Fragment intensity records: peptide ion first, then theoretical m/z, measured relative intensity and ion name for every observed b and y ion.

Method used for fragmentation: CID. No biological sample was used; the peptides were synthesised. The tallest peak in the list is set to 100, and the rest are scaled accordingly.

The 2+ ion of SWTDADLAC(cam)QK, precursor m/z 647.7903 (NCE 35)
274.12 36 b2
275.17 7 y2
310.17 1 y5(2+)
367.68 1 y6(2+)
375.17 8 b3
403.20 2 y7(2+)
435.20 46 y3
460.71 1 y8(2+)
490.19 6 b4
506.24 39 y4
511.23 6 y9(2+)
561.23 9 b5
604.27 4 y10(2+)
619.32 19 y5
676.26 8 b6
734.35 31 y6
789.34 16 b7
805.39 17 y7
860.38 27 b8
920.41 36 y8
1021.46 100 y9
1148.47 7 b10

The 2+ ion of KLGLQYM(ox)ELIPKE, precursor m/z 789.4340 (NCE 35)
242.19 1 b2
276.16 4 y2
299.21 1 b3
352.21 1 b6(2+)
373.21 44 y3
412.29 1 b4
438.23 1 y7(2+)
486.29 5 y4
490.25 1 b8(2+)
540.35 1 b5
599.38 3 y5
603.33 1 b10(2+)
640.33 2 y10(2+)
703.41 3 b6
715.91 15 b12(2+)
725.39 6 y12(2+)
728.42 2 y6
850.45 1 b7
875.45 2 y7
979.49 3 b8
1038.52 3 y8
1092.58 6 b9
1166.58 2 y9
1205.66 100 b10
1279.66 1 y10
1302.71 3 b11
1336.68 5 y11
1430.81 1 b12
1449.77 3 y12

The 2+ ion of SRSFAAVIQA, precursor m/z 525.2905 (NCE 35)
218.11 17 y2
244.14 1 b2
275.14 1 b5(2+)
331.17 24 b3
331.20 24 y3
360.20 5 b7(2+)
416.74 44 b8(2+)
430.27 6 y4
478.24 4 b4
480.77 100 b9(2+)
501.30 4 y5
549.28 5 b5
572.34 2 y6
620.32 11 b6
719.38 61 b7
719.41 61 y7
806.44 1 y8
832.47 53 b8
960.53 1 b9
962.54 1 y9